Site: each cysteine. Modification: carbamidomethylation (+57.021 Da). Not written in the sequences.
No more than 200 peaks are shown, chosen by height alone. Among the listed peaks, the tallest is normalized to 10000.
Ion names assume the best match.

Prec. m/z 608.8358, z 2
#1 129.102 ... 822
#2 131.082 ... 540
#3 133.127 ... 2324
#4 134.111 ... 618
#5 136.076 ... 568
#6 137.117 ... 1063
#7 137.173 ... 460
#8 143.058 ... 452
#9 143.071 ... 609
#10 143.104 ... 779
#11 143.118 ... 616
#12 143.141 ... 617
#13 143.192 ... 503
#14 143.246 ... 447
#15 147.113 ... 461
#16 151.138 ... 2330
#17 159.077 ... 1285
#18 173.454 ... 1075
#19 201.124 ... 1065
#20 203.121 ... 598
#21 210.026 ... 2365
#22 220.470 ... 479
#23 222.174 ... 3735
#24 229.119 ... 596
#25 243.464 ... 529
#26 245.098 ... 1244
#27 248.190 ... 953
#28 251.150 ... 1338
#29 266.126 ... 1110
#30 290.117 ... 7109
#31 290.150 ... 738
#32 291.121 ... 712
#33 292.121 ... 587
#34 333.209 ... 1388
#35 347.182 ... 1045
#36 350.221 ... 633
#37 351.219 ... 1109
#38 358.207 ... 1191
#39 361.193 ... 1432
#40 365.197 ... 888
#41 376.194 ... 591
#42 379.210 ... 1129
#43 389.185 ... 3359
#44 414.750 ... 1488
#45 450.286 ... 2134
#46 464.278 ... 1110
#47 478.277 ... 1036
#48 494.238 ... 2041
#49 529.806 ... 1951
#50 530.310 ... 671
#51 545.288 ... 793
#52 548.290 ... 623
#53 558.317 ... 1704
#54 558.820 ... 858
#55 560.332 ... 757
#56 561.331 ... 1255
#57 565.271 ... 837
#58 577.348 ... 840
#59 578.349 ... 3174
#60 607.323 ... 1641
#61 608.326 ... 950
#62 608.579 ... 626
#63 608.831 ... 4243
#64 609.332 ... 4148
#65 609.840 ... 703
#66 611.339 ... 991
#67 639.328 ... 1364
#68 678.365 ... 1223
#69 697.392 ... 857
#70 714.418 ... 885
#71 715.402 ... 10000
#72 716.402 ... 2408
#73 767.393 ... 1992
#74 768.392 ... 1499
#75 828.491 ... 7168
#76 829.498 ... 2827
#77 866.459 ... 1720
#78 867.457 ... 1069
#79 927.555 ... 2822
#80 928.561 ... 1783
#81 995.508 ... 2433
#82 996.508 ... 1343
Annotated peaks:
151.138 y1 +K(+4)
222.174 y2 +A
351.219 y3 +E
450.286 y4 +V
578.349 y5 +Q
715.402 y6 +H
358.207 y6²⁺
828.491 y7 +I
414.750 y7²⁺
927.555 y8 +V
464.278 y8²⁺
529.806 y9²⁺ +M
558.317 y10²⁺ +G
159.077 b2 +TG
290.117 b3 +M
389.185 b4 +V
639.328 b6 +IH
767.393 b7 +Q
866.459 b8 +V
995.508 b9 +E
133.127 y1-H2O
134.111 y1-NH3
333.209 y3-H2O
560.332 y5-H2O
697.392 y6-H2O
131.082 a2
361.193 a4
611.339 a6
201.124 int. VE-CO
229.119 int. VE
251.150 int. IH
266.126 int. HQ
350.221 int. VIH
365.197 int. HQV
379.210 int. IHQ
478.277 int. VIHQ
494.238 int. HQVE
291.121 b3 13C
530.310 y9²⁺ 13C
558.820 y10²⁺ 13C
716.402 y6 13C
768.392 b7 13C
829.498 y7 13C
867.457 b8 13C
928.561 y8 13C
996.508 b9 13C
Best hit: TGMVIHQVEAK(+4) (prob. 99%)
PTMs: a SILAC label on K11
Monoisotopic mass: 1215.6583 Da
Observed mass: 1215.657 Da
Order not fixed by the main ion series: none

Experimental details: Peptides were produced with trypsin as the protease. The mass spectrometer used was Orbitrap Fusion, with HCD as the fragmentation method.